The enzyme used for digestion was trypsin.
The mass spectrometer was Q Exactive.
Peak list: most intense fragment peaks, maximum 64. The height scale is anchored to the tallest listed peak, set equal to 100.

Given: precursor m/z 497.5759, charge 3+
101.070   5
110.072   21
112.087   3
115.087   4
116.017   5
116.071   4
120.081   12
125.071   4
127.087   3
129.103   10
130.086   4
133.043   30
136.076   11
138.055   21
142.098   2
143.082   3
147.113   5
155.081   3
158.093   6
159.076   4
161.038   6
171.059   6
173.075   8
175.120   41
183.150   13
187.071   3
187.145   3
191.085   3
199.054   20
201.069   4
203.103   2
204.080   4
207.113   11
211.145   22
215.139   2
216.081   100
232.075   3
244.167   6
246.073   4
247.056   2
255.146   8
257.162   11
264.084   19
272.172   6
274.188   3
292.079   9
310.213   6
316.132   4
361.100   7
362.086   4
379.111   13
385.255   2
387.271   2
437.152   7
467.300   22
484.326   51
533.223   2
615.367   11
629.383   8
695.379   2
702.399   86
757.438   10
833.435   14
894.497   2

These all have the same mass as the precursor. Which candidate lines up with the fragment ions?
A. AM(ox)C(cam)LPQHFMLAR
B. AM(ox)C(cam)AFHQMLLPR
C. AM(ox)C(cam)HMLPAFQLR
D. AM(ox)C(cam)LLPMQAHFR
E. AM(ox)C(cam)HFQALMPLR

Best fit: B
Count the b and y ions that match: 2 for A, 7 for B, 2 for C, 2 for D and 4 for E.

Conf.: 99%
Labelled peaks: 101.07 imm(Q) | 110.07 imm(H) | 112.09 imm(R-NH3) | 120.08 imm(F) | 133.04 imm(C(cam)) | 155.08 b2-CH4SO | 158.09 y1-NH3 | 175.12 y1 | 191.09 a2 | 201.07 b2-H2O | 255.15 y2-NH3 | 272.17 y2 | 361.10 b3-H2O | 379.11 b3 | 385.26 y3 | 629.38 y5 | 757.44 y6 | 894.50 y7
Likely co-fragmented peptide: C(cam)MSMPLVR [z=2] - 274.19 y2 | 292.08 b2 | 387.27 y3 | 484.33 y4 | 615.37 y5 | 702.40 y6 | 833.44 y7